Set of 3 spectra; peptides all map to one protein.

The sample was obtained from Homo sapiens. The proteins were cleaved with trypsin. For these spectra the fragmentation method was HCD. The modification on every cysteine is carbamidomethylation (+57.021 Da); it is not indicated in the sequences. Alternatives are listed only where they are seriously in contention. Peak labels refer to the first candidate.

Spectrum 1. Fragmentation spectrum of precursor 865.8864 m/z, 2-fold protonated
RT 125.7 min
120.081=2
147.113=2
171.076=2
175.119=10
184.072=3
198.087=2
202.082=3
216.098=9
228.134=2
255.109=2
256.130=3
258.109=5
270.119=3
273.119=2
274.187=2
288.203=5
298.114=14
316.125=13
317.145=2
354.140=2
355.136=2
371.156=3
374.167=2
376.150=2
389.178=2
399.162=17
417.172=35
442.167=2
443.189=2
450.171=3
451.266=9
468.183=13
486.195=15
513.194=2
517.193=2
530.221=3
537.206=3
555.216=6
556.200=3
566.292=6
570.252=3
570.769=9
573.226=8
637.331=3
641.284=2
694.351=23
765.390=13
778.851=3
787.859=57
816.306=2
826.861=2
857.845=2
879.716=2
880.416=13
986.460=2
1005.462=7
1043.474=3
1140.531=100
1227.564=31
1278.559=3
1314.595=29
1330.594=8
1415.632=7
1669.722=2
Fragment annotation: 1140.531 is y10 | 417.172 is b4 | 1227.564 is y11 | 1314.595 is y12 | 694.351 is y6 | 399.162 is b4-H2O | 486.195 is b5-H2O | 298.114 is b3-H2O | 765.390 is y7 | 880.416 is y8 | 316.125 is b3 | 175.119 is y1 | 451.266 is y3 | 570.769 is y10^2+ | 216.098 is internal-TN | 573.226 is b6-H2O | 1415.632 is y13 | 566.292 is y4 | 288.203 is y2 | 1043.474 is y9 | 637.331 is y5 | 184.072 is b2-H2O | 202.082 is b2 | 389.178 is a4 | 317.145 is internal-TNT | 376.150 is internal-PYD | 198.087 is internal-TN-H2O
ID: [+43.0058]-GTNTSSPYDAGADYLR
Conf.: 0.99
Next best: none close

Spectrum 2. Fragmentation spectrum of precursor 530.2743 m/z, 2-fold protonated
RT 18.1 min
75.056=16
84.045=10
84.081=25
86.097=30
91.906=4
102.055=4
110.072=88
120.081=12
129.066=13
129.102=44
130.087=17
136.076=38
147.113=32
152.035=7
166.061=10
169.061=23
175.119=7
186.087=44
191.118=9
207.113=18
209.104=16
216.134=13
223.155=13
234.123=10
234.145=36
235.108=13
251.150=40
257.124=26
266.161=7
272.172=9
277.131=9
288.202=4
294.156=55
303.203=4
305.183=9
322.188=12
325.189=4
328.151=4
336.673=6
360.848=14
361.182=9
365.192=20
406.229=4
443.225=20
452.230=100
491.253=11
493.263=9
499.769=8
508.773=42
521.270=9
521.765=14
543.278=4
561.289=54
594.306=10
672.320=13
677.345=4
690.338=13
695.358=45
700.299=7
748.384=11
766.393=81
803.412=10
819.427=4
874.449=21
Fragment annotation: 452.230 is y9^2+ | 110.072 is H immonium | 766.393 is y8 | 294.156 is b2 | 695.358 is y7 | 129.102 is a1 | 234.145 is y2 | 147.113 is y1 | 86.097 is L/I immonium | 84.081 is K-NH3 immonium | 365.192 is b3 | 443.225 is y9-H2O^2+ | 130.087 is y1-NH3 | 209.104 is internal-HA | 521.765 is precursor-NH3^2+ | 216.134 is y2-H2O | 748.384 is y8-H2O | 594.306 is y6 | 305.183 is y3 | 493.263 is y5 | 521.270 is precursor-H2O^2+ | 266.161 is a2 | 406.229 is y4 | 677.345 is y7-H2O
ID: [+43.0058]-LHATTSTASK
Conf.: 0.99
Next best: none close

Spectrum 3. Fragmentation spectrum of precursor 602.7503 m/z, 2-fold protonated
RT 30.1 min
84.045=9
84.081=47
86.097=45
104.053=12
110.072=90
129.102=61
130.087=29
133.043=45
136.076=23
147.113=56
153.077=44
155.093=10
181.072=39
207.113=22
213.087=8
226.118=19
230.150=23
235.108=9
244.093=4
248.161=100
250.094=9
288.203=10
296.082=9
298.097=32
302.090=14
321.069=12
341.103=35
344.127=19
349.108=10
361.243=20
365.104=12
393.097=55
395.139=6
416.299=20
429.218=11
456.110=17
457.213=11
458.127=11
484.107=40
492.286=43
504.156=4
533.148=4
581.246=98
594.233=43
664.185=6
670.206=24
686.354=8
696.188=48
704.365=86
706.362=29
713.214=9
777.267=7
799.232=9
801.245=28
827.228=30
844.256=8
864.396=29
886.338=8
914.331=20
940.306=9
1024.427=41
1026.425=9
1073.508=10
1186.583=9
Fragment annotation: 248.161 is y2 | 110.072 is H immonium | 704.365 is y6 | 129.102 is y1-H2O | 147.113 is y1 | 84.081 is K-NH3 immonium | 86.097 is L/I immonium | 133.043 is C(cam) immonium | 153.077 is a1 | 594.233 is precursor-NH3^2+ | 492.286 is y4 | 1024.427 is y8 | 181.072 is b1 | 341.103 is b2 | 864.396 is y7 | 130.087 is y1-NH3 | 230.150 is y2-H2O | 361.243 is y3 | 344.127 is internal-PDM | 104.053 is M immonium | 321.069 is internal-CC | 457.213 is internal-PDMI | 713.214 is b5 | 844.256 is b6 | 213.087 is internal-PD | 686.354 is y6-H2O | 533.148 is internal-CCPD | 504.156 is internal-CPDM
ID: [+43.0058]-HCCPDMITK
Conf.: 0.99
Next best: none close

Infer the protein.
Zinc finger protein 280C (ZNF280C, Q8ND82).

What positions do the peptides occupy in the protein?
GTNTSSPYDAGADYLR (222-237), HCCPDMITK (258-266), LHATTSTASK (565-574).

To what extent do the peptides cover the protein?
5% of the protein: 35 of 737 residues.